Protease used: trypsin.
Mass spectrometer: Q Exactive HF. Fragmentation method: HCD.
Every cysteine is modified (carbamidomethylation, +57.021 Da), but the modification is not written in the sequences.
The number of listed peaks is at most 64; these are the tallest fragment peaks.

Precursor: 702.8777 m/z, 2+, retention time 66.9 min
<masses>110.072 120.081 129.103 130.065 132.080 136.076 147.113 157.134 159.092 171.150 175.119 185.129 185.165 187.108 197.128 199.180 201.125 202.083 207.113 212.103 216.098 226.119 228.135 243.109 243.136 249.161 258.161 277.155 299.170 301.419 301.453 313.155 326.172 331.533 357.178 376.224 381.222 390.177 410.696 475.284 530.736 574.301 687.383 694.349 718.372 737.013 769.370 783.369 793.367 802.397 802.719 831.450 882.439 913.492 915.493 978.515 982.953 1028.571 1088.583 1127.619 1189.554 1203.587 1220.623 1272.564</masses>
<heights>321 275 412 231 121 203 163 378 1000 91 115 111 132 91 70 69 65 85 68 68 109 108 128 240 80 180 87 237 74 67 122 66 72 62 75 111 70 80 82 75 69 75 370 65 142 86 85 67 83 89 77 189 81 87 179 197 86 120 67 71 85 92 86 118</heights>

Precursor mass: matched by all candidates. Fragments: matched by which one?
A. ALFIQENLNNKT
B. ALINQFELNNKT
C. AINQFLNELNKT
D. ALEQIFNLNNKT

Answer: C (AINQFLNELNKT). Matched b and y ion counts: 2 for A, 4 for B, 9 for C and 2 for D.

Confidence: high, 99%
Annotation: 120.081 is immonium F; 157.134 is a2; 185.129 is b2; 299.170 is b3; 357.178 is int(LNE); 390.177 is int(NQF); 475.284 is y4; 574.301 is b5; 687.383 is b6; 718.372 is y6; 831.450 is y7; 978.515 is y8; 1088.583 is y9-18; 1203.587 is y10-17; 1220.623 is y10